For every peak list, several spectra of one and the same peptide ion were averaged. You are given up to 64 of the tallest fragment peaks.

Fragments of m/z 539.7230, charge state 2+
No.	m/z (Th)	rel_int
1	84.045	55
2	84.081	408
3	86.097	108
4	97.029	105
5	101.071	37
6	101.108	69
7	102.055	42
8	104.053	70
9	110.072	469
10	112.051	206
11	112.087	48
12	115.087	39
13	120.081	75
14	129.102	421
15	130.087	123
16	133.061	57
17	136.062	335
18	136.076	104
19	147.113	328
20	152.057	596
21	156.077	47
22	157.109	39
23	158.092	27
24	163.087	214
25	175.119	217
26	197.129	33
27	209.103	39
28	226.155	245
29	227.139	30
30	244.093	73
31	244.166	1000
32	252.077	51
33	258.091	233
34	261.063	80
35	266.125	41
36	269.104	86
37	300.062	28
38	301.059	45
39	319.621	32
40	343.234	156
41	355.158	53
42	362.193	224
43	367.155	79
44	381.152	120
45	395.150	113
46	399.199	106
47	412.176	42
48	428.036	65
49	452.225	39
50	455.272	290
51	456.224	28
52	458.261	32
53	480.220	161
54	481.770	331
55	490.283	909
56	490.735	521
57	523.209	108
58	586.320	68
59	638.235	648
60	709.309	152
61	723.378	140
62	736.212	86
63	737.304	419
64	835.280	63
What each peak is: immonium Q-NH3 at 84.045, immonium K-NH3 at 84.081, immonium Q at 101.071, immonium K at 101.108, immonium M at 104.053, immonium H at 110.072, y1-H2O at 129.102, y1-NH3 at 130.087, y1 at 147.113, int(VP) at 197.129, y2-H2O at 226.155, y2-NH3 at 227.139, int(QD) at 244.093, y2 at 244.166, b3-H3PO4 at 258.091, int(HQ) at 266.125, int(MH) at 269.104, b6-H3PO4 2+ at 319.621, y3 at 343.234, y6 2+ at 362.193, int(HQD) at 381.152, b4-H3PO4 at 395.150, y8 2+ at 456.224, y4 at 458.261, int(HQDV) at 480.220, parent-H3PO4 2+ at 490.735, b5-H3PO4 at 523.209, y5 at 586.320, b6-H3PO4 at 638.235, y6 at 723.378, b6 at 736.212, b7-H3PO4 at 737.304, b7 at 835.280
ID: S[Phospho]GMHQDVPK (0.99)
Mods: phosphorylation on S1
Elemental formula: C41H68N13O17PS
Intensity explained: 59%
Cleavages seen: 7 of 8
Protein: Peptidyl-prolyl cis-trans isomerase B (ppiB, P23869)

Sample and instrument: Sample: Escherichia coli. Method used for fragmentation: HCD.